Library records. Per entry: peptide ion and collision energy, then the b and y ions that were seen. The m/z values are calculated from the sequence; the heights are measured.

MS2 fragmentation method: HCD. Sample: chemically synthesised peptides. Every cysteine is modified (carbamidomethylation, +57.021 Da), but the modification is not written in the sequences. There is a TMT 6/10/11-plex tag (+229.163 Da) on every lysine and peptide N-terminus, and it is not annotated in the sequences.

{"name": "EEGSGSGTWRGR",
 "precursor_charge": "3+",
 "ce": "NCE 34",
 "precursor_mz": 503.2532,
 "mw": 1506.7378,
 "mass": [175.119,232.140,287.664,338.188,359.213,366.699,410.215,438.725,482.241,488.255,510.752,545.277,574.321,575.273,632.309,638.810,667.320,689.330,732.390,776.362,833.384,934.432],
 "y": [100.0,29.0,7.0,6.0,28.0,7.0,10.0,10.0,11.0,37.0,54.0,41.0,4.0,59.0,34.0,13.0,34.0,65.0,6.0,22.0,23.0,12.0],
 "annotation": ["y1","y2","y4^2","y5^2","b1","y6^2","y7^2","y8^2","y9^2","b2","y10^2","b3","y4","y11^2","b4","b10^2","b11^2","b5","y6","b6","b7","b8"]}

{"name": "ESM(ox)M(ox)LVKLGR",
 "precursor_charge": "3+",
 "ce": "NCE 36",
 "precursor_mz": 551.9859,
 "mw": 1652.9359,
 "mass": [175.119,232.140,345.224,351.745,359.213,401.279,446.245,457.821,593.280,655.367,702.482,711.909,740.316,740.419,801.551,853.400,914.635],
 "y": [100.0,18.4,22.4,20.4,46.9,20.4,28.6,40.8,36.7,16.3,20.4,8.2,16.3,10.2,18.4,8.2,6.1],
 "annotation": ["y1","y2","y3","y4^2","b1","y5^2","b2","y6^2","b3","b7^2","y4","b8^2","b4","b9^2","y5","b5","y6"]}

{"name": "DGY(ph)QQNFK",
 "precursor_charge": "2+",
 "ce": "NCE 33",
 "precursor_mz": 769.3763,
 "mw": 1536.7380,
 "mass": [345.197,376.276,402.219,523.344,637.387,645.248,765.446,773.307,893.504,901.365,1015.408,1162.477,1193.555],
 "y": [100.0,66.0,10.0,33.0,28.0,18.0,18.0,22.0,16.0,16.0,26.0,24.0,48.0],
 "annotation": ["b1","y1","b2","y2","y3","b3","y4","b4","y5","b5","b6","b7","y7"]}

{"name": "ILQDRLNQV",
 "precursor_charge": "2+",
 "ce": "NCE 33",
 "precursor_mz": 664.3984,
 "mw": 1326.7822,
 "mass": [118.086,246.145,343.254,360.188,428.266,456.338,484.808,541.830,584.397,605.859,629.373,699.424,744.400,855.525,872.458,985.543,1082.652],
 "y": [2.0,15.0,100.0,9.0,41.0,38.0,8.0,36.0,26.0,100.0,80.0,70.0,12.0,3.0,17.0,57.0,4.0],
 "annotation": ["y1","y2","b1","y3","b5^2","b2","b6^2","b7^2","b3","b8^2","y5","b4","y6","b5","y7","y8","b7"]}

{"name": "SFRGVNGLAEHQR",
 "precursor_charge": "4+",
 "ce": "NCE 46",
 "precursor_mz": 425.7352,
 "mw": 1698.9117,
 "mass": [175.119,220.622,303.178,310.690,317.202,339.200,388.734,440.236,445.756,464.271,474.267,530.809,569.279,620.372,640.316,763.407,947.526],
 "y": [100.0,22.0,66.0,26.0,25.0,23.0,14.0,42.0,45.0,20.0,29.0,5.0,14.0,4.0,17.0,9.0,6.0],
 "annotation": ["y1","y3^2","y2","b3^2","b1","b4^2","b5^2","y3","b6^2","b2","b7^2","b8^2","y4","b3","y5","b12^2","b7"]}

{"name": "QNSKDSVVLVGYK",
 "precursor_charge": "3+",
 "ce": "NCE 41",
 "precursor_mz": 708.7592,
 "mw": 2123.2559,
 "mass": [358.229,376.276,458.784,472.272,516.298,539.339,559.304,559.814,596.361,609.348,658.882,695.429,715.424,764.959,793.469,808.513,884.024,907.581,1031.589,1093.682,1118.621,1208.709,1217.689,1316.757,1429.842],
 "y": [22.0,66.0,3.0,13.0,100.0,23.0,14.0,76.0,100.0,87.0,78.0,50.0,29.0,5.0,5.0,32.0,5.0,15.0,17.0,9.0,7.0,4.0,8.0,8.0,3.0],
 "annotation": ["b1","y1","b4^2","b2","b5^2","y2","b3","b6^2","y3","b7^2","b8^2","y4","b9^2","b10^2","b11^2","y5","y12^2","y6","b5","y8","b6","y9","b7","b8","b9"]}

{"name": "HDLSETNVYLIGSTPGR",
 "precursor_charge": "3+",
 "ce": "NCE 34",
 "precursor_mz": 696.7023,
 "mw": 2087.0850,
 "mass": [175.119,298.174,329.193,341.690,367.229,406.211,430.241,456.735,482.256,513.756,517.273,563.291,574.294,595.340,644.822,682.372,800.462,811.415,912.462,963.526,1026.505,1062.594,1125.574,1176.637,1288.637],
 "y": [26.0,4.0,16.0,7.0,5.0,20.0,8.0,23.0,18.0,93.0,19.0,85.0,100.0,17.0,6.0,16.0,43.0,19.0,9.0,37.0,26.0,4.0,14.0,3.0,7.0],
 "annotation": ["y1","b3^2","y3","b4^2","b1","b5^2","y4","b6^2","b2","b7^2","y5","b8^2","y6","b3","b9^2","b4","y8","b5","b6","y9","b7","y10","b8","y11","b9"]}

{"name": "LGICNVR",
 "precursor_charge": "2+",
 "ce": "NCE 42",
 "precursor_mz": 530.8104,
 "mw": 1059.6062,
 "mass": [175.119,274.187,343.254,388.230,400.276,513.360,548.261,661.345,673.390,718.366,787.433],
 "y": [100.0,5.0,12.0,6.0,30.0,29.0,5.0,2.0,17.0,16.0,23.0],
 "annotation": ["y1","y2","b1","y3","b2","b3","y4","y5","b4","y6","b5"]}